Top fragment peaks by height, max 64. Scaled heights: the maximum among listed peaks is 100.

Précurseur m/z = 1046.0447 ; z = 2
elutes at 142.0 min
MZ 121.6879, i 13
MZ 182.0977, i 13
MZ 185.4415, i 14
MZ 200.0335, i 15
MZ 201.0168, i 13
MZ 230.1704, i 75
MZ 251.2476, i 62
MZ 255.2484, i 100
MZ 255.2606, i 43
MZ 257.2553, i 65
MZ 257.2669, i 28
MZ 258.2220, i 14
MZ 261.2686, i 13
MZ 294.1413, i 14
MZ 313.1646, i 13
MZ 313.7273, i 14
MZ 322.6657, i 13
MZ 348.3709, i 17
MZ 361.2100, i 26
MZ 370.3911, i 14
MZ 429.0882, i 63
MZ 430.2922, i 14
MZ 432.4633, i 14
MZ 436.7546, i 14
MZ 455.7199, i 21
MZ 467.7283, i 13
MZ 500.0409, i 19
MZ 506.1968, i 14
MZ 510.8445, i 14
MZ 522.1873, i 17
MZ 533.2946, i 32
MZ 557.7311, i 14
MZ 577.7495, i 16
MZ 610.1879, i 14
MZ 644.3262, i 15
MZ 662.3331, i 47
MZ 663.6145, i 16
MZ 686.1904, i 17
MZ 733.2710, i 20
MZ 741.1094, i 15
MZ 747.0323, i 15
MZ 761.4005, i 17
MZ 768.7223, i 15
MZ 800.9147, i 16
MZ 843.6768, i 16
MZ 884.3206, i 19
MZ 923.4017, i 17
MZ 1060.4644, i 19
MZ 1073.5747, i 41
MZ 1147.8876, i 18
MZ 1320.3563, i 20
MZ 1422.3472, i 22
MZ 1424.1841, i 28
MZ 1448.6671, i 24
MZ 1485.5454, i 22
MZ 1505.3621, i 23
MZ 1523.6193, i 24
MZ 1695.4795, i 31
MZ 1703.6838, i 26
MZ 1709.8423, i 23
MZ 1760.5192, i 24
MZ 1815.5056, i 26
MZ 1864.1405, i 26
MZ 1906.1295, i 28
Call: [+229.1629]-MATEVAADPLGDEWK[+229.1629] - strong
Elemental formula: C87[13C]8H149N19[15N]2O29S; Error: -0.5 ppm; Bonds covered: 5 of 14; Species: Cyprinodon variegatus; Residues the ladder does not order: A2-T3, A6-D8, P9-K15
Annotation: [(1073.5747, "y7"), (361.2100, "b1"), (533.2946, "b3"), (662.3331, "b4"), (761.4005, "b5"), (644.3262, "b4-H2O"), (230.1704, "intact tag")]

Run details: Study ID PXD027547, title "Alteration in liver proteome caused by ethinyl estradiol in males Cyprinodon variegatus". This sample is of Cyprinodon variegatus origin. The study asks how the synthetic estrogen ethinyl estradiol changes the liver proteome of adult male sheepshead minnow. Fish were exposed to 100 ng/L ethinyl estradiol or a DMSO solvent control for 7 days. Five pools per treatment, each of three fish, were labelled in one TMT10-plex set and split into 8 fractions. Sample details: run type: fraction series; material: liver; sex: male; TMT mix: 5 ethinyl estradiol 100 ng/L pools and 5 solvent control (DMSO) pools; time: 7 days exposure. enzyme=trypsin. Instrument used: LTQ Orbitrap Elite.